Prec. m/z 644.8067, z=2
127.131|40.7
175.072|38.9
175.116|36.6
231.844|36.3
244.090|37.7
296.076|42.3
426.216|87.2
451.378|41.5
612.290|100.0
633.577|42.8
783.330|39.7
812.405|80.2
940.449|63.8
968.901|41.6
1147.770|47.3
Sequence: SSSSQSIWGGHR
Reliability: fairly confident, 90%
Alternatives: none close
Modified residues: none | Mass error: +2.5 ppm | Intensity explained: 57% | Measured neutral mass: 1287.599 Da | Residues the ladder does not order: S6-I7, G9-H11
Identified fragments: 175.116: y(1) +R | 426.216: y(4) +GGH | 612.290: y(5) +W | 812.405: y(7) +SI | 940.449: y(8) +Q | 175.072: b(2) +SS | 244.090: b(3)-18

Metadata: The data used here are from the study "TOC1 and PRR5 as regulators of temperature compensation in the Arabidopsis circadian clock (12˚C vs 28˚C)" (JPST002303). The biological source of the sample is Arabidopsis thaliana. Digested with trypsin. Run on Orbitrap Exploris 480, fragmented with HCD.